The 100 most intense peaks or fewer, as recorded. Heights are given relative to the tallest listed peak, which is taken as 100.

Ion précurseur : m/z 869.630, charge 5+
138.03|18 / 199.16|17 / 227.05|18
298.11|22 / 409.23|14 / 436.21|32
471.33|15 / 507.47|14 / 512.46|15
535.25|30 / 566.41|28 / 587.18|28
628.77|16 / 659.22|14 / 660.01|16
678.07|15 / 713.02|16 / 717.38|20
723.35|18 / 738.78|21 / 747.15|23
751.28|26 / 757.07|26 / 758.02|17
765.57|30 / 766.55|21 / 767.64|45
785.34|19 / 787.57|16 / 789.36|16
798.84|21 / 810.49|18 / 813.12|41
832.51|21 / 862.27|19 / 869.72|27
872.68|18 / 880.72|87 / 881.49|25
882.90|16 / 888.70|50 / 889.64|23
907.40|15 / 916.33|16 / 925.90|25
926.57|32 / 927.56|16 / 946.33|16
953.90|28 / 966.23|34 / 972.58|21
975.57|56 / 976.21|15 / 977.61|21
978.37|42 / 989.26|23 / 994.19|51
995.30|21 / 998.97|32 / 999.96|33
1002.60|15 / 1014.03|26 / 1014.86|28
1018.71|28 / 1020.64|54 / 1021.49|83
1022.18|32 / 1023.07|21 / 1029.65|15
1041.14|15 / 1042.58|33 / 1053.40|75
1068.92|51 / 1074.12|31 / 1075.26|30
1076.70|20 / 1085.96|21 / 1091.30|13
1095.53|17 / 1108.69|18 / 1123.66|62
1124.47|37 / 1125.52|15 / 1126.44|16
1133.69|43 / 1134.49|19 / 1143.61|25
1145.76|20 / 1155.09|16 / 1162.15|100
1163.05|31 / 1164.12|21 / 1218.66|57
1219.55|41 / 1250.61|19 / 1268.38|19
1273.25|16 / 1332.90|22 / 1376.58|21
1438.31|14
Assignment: AQVHVSEEGGEPEAM(+15.99)LQVLGPKPALPEGTEDTAKEDAANRR picked at isotope +1 [98%]
Modified residues: oxidation on M15 | Theoretical neutral mass: 4342.1136 Da | Matched intensity: 29% | Backbone bonds with an ion: 15 of 40 | Measured neutral mass: 4343.114 Da (M+1 peak) | Order not fixed by the main ion series: A1-H4, S6-E7, E8-E11, P12-E13, P21-P23, A24-E27, G28-D31, T32-R41
Fragment matches: 1162.15 y22++, 880.72 y16++ or b8, 1123.66 b11, 1218.66 y23++, 975.57 y27+++, 888.70 y25+++, 767.64 y14++, 1133.69 y21++, 813.12 y23+++, 1124.47 b11 isotope, 436.21 b4, 926.57 y26+++, 998.97 y28+++, 535.25 b5, 566.41 y10++, 751.28 b7, 972.58 y18++, 1268.38 y24++

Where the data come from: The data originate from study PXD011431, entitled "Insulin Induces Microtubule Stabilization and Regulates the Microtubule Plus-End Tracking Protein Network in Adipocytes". Organisms in this study: Rattus norvegicus and Mus musculus. Immunoprecipitation, SDS-PAGE with Coomassie stain; interactome lanes cut into seven slices or single protein bands excised; in-gel trypsin digestion, C18 desalting; LC-MS/MS on Orbitrap Elite and Orbitrap Fusion Lumos. Expect fragment mass errors of up to 0.5 m/z.